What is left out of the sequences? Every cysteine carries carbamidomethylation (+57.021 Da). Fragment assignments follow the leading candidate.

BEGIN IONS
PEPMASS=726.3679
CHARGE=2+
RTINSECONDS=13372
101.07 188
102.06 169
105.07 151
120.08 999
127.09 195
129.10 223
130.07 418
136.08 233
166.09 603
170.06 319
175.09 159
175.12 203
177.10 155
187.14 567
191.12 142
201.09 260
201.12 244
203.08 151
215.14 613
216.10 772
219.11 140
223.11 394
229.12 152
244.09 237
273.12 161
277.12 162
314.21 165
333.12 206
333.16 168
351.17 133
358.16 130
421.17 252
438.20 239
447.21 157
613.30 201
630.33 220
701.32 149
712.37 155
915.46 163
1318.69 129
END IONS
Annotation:
* 101.07 = imm. Q
* 102.06 = imm. E
* 120.08 = imm. F
* 166.09 = y1
* 187.14 = a2
* 201.12 = VE-CO internal
* 215.14 = b2
* 216.10 = SQ internal
* 223.11 = y2
* 229.12 = VE internal
* 273.12 = SQG internal
* 314.21 = b3
* 333.16 = y3-H2O
* 351.17 = y3
* 421.17 = y4-NH3
* 438.20 = y4
* 613.30 = b6-NH3
* 630.33 = b6
* 712.37 = b7-NH3
* 915.46 = b9
Interpretation: TLVANMVEGVSQGF - very high
Mods: none
Chemical formula: C63H102N16O21S
Mass error: +5.9 ppm
Bond coverage: 8 of 13
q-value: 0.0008
Precursor neutral mass: 1450.721 Da
Peptide ends: one end was not made by the enzyme

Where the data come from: Digestion enzyme: trypsin. Spectra were recorded on Q Exactive using HCD fragmentation.